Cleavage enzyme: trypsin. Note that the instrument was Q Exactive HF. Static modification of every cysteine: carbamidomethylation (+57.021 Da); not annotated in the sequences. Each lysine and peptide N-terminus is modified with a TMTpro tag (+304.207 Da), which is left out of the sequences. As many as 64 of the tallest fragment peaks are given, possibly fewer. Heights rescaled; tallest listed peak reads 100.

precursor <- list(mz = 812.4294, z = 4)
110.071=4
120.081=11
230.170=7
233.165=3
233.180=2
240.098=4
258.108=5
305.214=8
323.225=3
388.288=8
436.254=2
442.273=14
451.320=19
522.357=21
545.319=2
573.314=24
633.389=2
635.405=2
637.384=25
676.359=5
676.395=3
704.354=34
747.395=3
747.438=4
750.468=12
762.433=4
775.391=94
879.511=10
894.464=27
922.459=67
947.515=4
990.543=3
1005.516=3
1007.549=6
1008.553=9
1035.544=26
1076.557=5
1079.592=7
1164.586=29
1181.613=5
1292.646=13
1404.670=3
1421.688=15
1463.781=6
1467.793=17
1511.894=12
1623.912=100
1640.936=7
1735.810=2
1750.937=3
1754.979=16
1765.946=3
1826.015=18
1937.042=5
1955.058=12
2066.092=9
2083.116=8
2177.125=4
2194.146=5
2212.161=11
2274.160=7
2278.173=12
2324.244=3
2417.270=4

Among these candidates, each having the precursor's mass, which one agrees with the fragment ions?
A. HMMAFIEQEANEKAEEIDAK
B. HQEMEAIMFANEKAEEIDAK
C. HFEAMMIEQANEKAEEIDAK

A
Compare the matched b and y ions: 24 for A, 15 for B and 16 for C.

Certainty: 99%
Assignments: imm H (110.07), imm F (120.08), int(EQ-H2O) (240.10), int(EQ) (258.11), whole tag (305.21), b1 (442.27), y1 (451.32), y2 (522.36), a2 (545.32), b2 (573.31), int(EKA) (633.39), y3 (637.38), a3 (676.36), int(NEK) (676.40), b3 (704.35), a4 (747.40), y8-H2O++ (747.44), y4 (750.47), int(EKAE) (762.43), b4 (775.39), y5 (879.51), a5 (894.46), b5 (922.46), y6-H2O (990.54), a6 (1007.55), y6 (1008.55), b6 (1035.54), y7 (1079.59), b7 (1164.59), b8 (1292.65), b9-NH3 (1404.67), b9 (1421.69), y8 (1511.89), y9-NH3 (1623.91), y9 (1640.94), b12 (1735.81), y10 (1754.98), y11 (1826.02), y12-H2O (1937.04), y12 (1955.06), y13-NH3 (2066.09), y13 (2083.12), y14-H2O (2194.15), y14 (2212.16)